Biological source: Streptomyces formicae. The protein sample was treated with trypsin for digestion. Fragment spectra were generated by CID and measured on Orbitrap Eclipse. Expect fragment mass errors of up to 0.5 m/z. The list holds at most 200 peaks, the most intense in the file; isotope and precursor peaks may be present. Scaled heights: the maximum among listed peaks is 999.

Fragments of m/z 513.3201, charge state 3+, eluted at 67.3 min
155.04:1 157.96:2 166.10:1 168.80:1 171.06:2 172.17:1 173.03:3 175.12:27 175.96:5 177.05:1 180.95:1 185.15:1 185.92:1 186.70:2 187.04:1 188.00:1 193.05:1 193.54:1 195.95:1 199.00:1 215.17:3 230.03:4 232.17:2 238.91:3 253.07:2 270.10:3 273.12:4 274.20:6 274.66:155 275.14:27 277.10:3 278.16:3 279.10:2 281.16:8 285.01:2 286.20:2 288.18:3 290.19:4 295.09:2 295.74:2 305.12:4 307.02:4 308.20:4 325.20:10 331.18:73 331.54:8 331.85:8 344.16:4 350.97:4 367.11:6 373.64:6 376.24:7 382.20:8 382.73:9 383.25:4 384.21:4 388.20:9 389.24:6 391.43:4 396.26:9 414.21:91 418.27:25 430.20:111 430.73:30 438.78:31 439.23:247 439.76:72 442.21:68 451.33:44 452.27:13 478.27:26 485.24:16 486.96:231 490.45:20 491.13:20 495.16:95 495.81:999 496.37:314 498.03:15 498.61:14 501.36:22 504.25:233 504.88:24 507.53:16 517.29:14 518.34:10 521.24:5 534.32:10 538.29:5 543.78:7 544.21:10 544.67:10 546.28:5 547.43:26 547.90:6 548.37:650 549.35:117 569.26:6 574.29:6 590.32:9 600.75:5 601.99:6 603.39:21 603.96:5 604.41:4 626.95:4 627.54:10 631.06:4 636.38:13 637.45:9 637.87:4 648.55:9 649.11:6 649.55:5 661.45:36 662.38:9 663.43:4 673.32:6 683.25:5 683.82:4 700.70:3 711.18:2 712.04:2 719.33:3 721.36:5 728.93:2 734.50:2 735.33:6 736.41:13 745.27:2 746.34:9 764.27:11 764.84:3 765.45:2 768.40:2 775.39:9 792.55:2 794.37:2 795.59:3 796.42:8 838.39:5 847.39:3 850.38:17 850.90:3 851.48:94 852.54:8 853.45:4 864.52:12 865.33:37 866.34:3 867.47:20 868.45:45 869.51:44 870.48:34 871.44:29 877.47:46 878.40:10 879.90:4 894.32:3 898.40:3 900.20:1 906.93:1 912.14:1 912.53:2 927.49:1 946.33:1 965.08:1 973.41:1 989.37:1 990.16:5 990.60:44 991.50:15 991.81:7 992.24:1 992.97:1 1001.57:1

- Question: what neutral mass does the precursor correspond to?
  (m/z − 1.00728) × 3 = 1536.938 Da.

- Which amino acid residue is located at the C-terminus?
  K = lysine.

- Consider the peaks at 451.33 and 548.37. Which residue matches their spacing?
  The step is 97.04; proline (P) has residue mass 97.05 and matches it.

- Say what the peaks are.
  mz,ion
451.33,y1 +K[TMTpro]
548.37,y2 +P
274.66,y2++
661.45,y3 +L
877.47,b6
439.23,b6++
990.60,b7 +L
495.81,b7++
430.20,b6-H2O++
486.96,b7-H2O++
452.27,y1 iso1
549.35,y2 iso1
662.38,y3 iso1
878.40,b6 iso1
991.50,b7 iso1

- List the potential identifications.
  [TMTpro]-EAATSILPK[TMTpro] - 0.99

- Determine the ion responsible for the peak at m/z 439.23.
  That's b6++ at m/z 439.23, in other words the first 6 residues (EAATSI), charge 2+.

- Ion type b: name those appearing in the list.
  b6 and b7.

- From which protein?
  asparagine synthase (glutamine-hydrolyzing) (KY5_0162c, A0A291Q0G2), residues 547 to 555.